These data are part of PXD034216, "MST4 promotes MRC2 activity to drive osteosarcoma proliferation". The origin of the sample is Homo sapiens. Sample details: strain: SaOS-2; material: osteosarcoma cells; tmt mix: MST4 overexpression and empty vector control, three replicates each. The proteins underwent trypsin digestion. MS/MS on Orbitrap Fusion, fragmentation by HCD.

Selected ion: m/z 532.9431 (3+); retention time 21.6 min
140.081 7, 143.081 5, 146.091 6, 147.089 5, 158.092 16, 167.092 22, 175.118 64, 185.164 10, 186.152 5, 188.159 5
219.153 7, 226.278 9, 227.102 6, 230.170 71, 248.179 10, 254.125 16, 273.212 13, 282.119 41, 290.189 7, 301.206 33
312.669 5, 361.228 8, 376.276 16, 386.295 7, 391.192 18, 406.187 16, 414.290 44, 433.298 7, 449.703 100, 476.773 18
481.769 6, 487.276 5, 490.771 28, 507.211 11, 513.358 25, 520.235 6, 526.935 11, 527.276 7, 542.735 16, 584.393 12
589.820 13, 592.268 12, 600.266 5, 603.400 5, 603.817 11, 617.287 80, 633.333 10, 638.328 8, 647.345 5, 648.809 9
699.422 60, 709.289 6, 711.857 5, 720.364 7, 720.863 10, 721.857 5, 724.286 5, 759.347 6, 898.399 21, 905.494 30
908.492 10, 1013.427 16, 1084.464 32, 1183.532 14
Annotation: 158.092 y1-NH3, 175.118 y1, 227.102 internal PE, 230.170 cleaved tag, 254.125 internal SH[Carbamidomethyl]-CO, 273.212 a1, 282.119 internal SH[Carbamidomethyl], 301.206 b1, 386.295 a2, 391.192 y3, 406.187 y6++, 414.290 b2, 449.703 y7++, 481.769 b7-H2O++, 490.771 b7++, 507.211 y8++, 513.358 b3, 520.235 y4, 526.935 precursor-H2O+++, 542.735 y9++, 584.393 b4, 592.268 y10++, 600.266 y5-NH3, 603.817 b9++, 617.287 y5, 638.328 b10-H2O++, 648.809 y11++, 699.422 b5, 711.857 b11++, 898.399 y7, 1013.427 y8, 1084.464 y9, 1183.532 y10
Sequences that fit: {"[TMT6plex]-ALVADSH[Carbamidomethyl]PESER": "probable, 90%"}
Chemical formula: C64[13C]4H110N19[15N]O24; Monoisotopic mass: 1595.8106 Da; Precursor mass error: -2.0 ppm; Backbone bonds with an ion: 10 of 11; From protein: Spectrin beta chain, non-erythrocytic 1 (SPTBN1, Q01082); Residues: 1657-1668; Species: Homo sapiens; Residues whose order the peaks leave open: S10-E11